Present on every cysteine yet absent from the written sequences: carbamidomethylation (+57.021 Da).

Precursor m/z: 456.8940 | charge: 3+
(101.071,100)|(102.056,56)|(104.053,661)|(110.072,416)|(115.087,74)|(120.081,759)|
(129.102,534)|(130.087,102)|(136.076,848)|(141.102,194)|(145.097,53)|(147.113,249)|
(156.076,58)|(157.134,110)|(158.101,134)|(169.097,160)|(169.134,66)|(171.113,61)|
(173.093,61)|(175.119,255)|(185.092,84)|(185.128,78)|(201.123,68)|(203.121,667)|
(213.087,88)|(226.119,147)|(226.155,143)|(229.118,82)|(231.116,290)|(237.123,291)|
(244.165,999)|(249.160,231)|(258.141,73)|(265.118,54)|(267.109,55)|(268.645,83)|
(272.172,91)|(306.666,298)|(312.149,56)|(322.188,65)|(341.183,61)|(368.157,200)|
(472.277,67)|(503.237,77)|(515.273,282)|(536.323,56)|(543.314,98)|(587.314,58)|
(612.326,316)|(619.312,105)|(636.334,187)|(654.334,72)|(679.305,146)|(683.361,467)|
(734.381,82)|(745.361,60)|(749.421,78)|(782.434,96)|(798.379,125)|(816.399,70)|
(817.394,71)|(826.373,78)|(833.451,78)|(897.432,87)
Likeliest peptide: TEHPVDFALDPK (probable)
PTMs: none; Elemental formula: C62H93N15O20; Calculated mass: 1367.6721 Da; Precursor mass error: -8.7 ppm; Backbone bonds with an ion: 6 of 11; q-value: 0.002; Protein match: Uncharacterized protein (MXAN_1120, Q1DD93); Residues: 417-428; Protein's organism: Myxococcus xanthus; Stretches of unproven order: T1-H3, P4-D6, L9-D10
Fragment matches: E immonium (102.056); H immonium (110.072); F immonium (120.081); y1-H2O (129.102); y1-NH3 (130.087); y1 (147.113); b2-H2O (213.087); y2-H2O (226.155); y2 (244.165); y3-H2O (341.183); b3 (368.157); y4 (472.277); y5 (543.314); b6 (679.305); a7 (798.379); b7 (826.373)

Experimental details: Sampled organism(s): Myxococcus xanthus DK 1622. Recorded for this sample: strain: DK1622 derivative. Proteins were digested with trypsin. The instrument used was Q Exactive.